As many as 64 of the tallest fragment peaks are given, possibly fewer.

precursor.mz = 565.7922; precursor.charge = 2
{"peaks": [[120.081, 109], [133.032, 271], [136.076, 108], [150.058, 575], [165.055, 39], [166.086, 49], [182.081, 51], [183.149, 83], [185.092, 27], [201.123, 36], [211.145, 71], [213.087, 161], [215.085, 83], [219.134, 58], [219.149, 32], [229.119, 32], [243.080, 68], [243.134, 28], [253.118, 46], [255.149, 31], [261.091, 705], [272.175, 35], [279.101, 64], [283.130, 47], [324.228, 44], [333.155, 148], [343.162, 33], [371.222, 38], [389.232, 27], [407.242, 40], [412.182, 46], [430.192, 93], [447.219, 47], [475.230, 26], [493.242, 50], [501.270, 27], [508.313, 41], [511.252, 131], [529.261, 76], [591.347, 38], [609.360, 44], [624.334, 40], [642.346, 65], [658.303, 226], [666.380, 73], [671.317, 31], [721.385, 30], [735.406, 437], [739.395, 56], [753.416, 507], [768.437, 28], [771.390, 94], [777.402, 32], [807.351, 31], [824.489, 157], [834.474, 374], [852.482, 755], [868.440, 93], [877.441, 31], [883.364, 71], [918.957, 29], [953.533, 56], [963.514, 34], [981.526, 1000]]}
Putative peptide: IPIPSTGSVEM [0.98]
Modifications: none | Precursor error: +0.8 ppm | Explained intensity: 67% | Cleavages seen: 8 of 10 | Protein match: Kunitz-type protease inhibitor 1 (SPINT1, O43278) | Protein positions: 456-466 | Residues the ladder does not order: I1-P2, P4-S5
Annotation: y(1) = 150.058; a(2) = 183.149; internal-PS = 185.092; internal-VE-CO = 201.123; b(2) = 211.145; internal-VE = 229.119; y(2)-H2O = 261.091; y(2) = 279.101; b(3) = 324.228; internal-PSTG = 343.162; internal-PSTGS = 430.192; b(5) = 508.313; internal-PSTGSV = 529.261; b(6)-H2O = 591.347; b(6) = 609.360; b(7) = 666.380; b(8)-H2O = 735.406; b(8) = 753.416; y(8) = 807.351; a(9) = 824.489; b(9)-H2O = 834.474; b(9) = 852.482; a(10) = 953.533; b(10)-H2O = 963.514; b(10) = 981.526

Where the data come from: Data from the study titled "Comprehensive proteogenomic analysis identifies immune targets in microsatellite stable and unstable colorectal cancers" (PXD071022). The sample originates from Homo sapiens. Sample details: material: primary tumor tissue (rectum); clinical group: rectum adenocarcinoma; extract: HLA class I peptides (W6/32 immunoprecipitation). Protease: none. Spectrometer: Orbitrap Ascend.